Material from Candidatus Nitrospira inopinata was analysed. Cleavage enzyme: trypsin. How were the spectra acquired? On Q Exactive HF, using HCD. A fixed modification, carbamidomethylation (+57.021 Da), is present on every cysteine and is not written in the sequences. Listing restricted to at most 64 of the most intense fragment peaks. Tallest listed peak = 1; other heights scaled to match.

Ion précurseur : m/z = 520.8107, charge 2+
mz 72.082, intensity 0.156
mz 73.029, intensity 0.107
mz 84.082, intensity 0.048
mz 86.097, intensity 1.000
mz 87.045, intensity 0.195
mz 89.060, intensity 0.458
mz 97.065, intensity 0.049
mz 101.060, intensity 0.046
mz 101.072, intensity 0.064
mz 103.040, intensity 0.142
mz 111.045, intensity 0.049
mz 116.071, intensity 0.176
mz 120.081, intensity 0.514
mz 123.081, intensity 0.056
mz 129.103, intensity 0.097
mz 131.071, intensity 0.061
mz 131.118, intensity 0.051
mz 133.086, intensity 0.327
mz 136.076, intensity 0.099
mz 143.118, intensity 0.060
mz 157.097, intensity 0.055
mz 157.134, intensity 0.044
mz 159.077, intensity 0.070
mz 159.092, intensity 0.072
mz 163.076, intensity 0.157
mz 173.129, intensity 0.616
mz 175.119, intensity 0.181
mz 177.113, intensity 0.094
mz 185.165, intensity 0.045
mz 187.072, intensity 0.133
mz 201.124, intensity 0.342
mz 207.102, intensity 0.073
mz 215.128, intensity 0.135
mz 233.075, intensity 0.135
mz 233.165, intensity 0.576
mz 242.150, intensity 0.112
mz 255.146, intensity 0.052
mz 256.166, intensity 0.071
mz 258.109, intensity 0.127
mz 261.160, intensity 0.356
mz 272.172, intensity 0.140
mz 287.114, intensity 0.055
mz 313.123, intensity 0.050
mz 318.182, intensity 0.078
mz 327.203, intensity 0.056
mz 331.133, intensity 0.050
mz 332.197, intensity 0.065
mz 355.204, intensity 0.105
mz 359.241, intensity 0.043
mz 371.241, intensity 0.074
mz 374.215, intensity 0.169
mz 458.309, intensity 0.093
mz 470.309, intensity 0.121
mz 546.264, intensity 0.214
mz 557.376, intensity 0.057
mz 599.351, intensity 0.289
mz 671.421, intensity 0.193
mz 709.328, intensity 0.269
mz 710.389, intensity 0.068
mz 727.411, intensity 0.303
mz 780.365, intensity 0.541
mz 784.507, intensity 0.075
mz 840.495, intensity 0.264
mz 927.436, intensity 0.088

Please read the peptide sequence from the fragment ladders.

Taking the precursor at m/z 520.8107 with its charge of 2+, we get a neutral mass of 1039.607 Da.

y ladder as read from the C-terminus, with water plus a proton (19.018) as the base:
y1 175.119: +156.101 = R
y2 272.172: +97.053 = P
y3 371.241: +99.069 = V
y4 470.309: +99.068 = V
y5 599.351: +129.042 = E
y6 727.411: +128.060 = Q
y7 840.495: +113.084 = L/I
From the final y ion to the whole peptide (MH+): 200.12 = perhaps L/I + S, or T + V (order unknown)

These steps get as far as [gap 200.12]LQEVVPR, leaving the gaps open. L is written for L/I.

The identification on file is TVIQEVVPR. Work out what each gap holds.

TV accounts for the 200.12 gap (calc. 200.116).
Its calculated mass is 1039.603 Da, and the precursor gives 1039.607.

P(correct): 99%
Ions assigned:
- 175.12: y1 +R
- 272.17: y2 +P
- 371.24: y3 +V
- 470.31: y4 +V
- 599.35: y5 +E
- 727.41: y6 +Q
- 840.50: y7 +I
- 201.12: b2 +TV
- 255.15: y2-NH3
- 710.39: y6-NH3
- 355.20: y6-H2O(2+)
- 173.13: a2
- 72.08: immonium V
- 86.10: immonium L/I
- 101.07: immonium Q